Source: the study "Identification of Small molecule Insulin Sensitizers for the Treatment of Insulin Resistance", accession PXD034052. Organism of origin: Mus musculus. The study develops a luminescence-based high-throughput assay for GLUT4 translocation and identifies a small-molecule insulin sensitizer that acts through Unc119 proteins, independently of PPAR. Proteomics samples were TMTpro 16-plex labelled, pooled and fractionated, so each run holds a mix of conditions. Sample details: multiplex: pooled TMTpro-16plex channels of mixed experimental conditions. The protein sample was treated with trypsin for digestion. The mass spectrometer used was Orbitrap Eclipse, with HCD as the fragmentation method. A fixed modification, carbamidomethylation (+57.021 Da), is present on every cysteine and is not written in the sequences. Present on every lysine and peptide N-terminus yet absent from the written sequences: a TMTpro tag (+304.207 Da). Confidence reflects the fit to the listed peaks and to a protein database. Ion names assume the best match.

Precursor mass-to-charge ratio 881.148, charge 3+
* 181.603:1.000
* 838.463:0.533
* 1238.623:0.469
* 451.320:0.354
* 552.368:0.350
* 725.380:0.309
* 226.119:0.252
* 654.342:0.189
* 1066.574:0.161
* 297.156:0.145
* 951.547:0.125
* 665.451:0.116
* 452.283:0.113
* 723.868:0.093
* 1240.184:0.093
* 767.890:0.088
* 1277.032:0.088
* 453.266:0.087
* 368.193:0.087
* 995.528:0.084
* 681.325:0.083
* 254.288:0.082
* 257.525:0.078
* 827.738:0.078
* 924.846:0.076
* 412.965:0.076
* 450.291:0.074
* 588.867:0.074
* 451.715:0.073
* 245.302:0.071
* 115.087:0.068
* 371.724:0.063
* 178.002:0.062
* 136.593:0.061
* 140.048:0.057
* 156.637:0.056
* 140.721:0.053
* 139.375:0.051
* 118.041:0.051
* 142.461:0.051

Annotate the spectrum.
| m/z | ion |
|---|---|
| 226.119 | internal PQ |
| 297.156 | internal PQA |
| 368.193 | internal PQAA |
| 451.320 | y1 |
| 452.283 | b1 |
| 453.266 | y5-H2O++ |
| 552.368 | y2 |
| 654.342 | b3 |
| 665.451 | y3 |
| 725.380 | b4 |
| 838.463 | b5 |
| 951.547 | b6 |
| 1066.574 | b7 |
| 1238.623 | b9 |

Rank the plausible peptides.
FSDALIDGDPQAALEELTK
Certainty: near certain, 99%

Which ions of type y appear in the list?
y1, y2 and y3.

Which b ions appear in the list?
b1, b3, b4, b5, b6, b7 and b9.